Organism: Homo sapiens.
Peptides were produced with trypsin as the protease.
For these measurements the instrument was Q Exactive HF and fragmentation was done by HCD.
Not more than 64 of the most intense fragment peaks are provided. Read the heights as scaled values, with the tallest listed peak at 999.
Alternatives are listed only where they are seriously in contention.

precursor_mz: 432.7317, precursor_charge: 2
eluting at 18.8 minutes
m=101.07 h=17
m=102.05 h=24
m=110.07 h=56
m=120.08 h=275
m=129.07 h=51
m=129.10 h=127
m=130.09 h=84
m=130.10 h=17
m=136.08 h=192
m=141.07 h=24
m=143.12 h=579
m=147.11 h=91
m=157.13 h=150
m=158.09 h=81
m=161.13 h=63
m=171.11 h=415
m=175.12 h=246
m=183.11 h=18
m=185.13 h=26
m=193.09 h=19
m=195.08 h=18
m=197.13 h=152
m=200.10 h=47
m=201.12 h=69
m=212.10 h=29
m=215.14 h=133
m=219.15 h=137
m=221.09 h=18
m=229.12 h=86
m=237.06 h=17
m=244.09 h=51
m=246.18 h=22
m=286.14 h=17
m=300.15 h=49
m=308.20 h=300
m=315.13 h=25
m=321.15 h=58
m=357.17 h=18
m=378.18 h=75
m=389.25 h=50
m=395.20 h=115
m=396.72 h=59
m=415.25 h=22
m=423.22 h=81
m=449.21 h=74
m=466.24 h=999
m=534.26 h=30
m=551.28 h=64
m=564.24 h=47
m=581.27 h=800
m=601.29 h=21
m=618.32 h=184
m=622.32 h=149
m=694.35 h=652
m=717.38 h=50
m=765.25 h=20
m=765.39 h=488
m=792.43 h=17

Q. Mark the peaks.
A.
mz,ion
175.12,y(1) +R
395.20,y(3) +GY
466.24,y(4) +A
581.27,y(5) +D
694.35,y(6) +I
765.39,y(7) +A
171.11,b(2) +VA
158.09,y(1)-NH3
321.15,y(2)-NH3
378.18,y(3)-NH3
449.21,y(4)-NH3
564.24,y(5)-NH3
143.12,a(2)
101.07,int AG-CO
129.07,int AG
157.13,int AI-CO
185.13,int AI
193.09,int GY-CO
201.12,int ID-CO
221.09,int GY
229.12,int ID
244.09,int DAG
300.15,int AID
357.17,int IDAG
136.08,imm(Y)

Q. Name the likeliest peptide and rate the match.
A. VAIDAGYR, 0.99

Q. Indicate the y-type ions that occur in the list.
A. y1, y3, y4, y5, y6 and y7.

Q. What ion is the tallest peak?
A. m/z 466.24 = y(4); the last 4 residues (AGYR), charge 1+.

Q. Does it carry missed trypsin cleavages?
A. Count: 0.